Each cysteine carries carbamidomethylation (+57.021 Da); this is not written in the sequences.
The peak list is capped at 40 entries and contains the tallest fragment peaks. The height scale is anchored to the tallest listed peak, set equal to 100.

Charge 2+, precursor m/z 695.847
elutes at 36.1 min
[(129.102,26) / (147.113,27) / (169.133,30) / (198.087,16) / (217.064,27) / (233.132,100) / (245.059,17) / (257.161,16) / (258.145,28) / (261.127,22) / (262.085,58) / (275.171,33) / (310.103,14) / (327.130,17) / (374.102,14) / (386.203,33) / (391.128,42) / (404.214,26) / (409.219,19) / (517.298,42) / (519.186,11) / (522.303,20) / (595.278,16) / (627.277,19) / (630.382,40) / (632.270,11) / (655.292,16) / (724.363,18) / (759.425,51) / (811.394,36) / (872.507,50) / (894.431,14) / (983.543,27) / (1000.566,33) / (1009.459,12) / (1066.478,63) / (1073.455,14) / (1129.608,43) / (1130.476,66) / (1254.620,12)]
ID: M[Oxidation]NEQLELLEQK - firm, 99%
Mods: oxidation on M1; Calculated mass: 1389.6810 Da; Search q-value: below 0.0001; Order not shown by the fragments: M1-N2
Annotated peaks:
[(129.102,26) y1-H2O / (147.113,27) y1 / (169.133,30) ? / (198.087,16) b2-CH4SO / (217.064,27) ? / (233.132,100) ? / (245.059,17) b2-NH3 / (257.161,16) y2-H2O / (258.145,28) y2-NH3 / (261.127,22) ? / (262.085,58) b2 / (275.171,33) y2 / (310.103,14) ? / (327.130,17) b3-CH4SO / (374.102,14) b3-NH3 / (386.203,33) y3-H2O / (391.128,42) b3 / (404.214,26) y3 / (409.219,19) ? / (517.298,42) y4 / (519.186,11) b4 / (522.303,20) ? / (595.278,16) ? / (627.277,19) ? / (630.382,40) y5 / (632.270,11) b5 / (655.292,16) ? / (724.363,18) ? / (759.425,51) y6 / (811.394,36) ? / (872.507,50) y7 / (894.431,14) ? / (983.543,27) y8-NH3 / (1000.566,33) y8 / (1009.459,12) ? / (1066.478,63) ? / (1073.455,14) ? / (1129.608,43) y9 / (1130.476,66) ? / (1254.620,12) ?]

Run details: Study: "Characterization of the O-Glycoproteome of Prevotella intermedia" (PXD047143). In terms of species, the sample is from Prevotella intermedia ATCC 25611 = DSM 20706. Conditions of this sample: strain: ATCC 25611. The enzyme used for digestion was trypsin. Run on Orbitrap Fusion Lumos.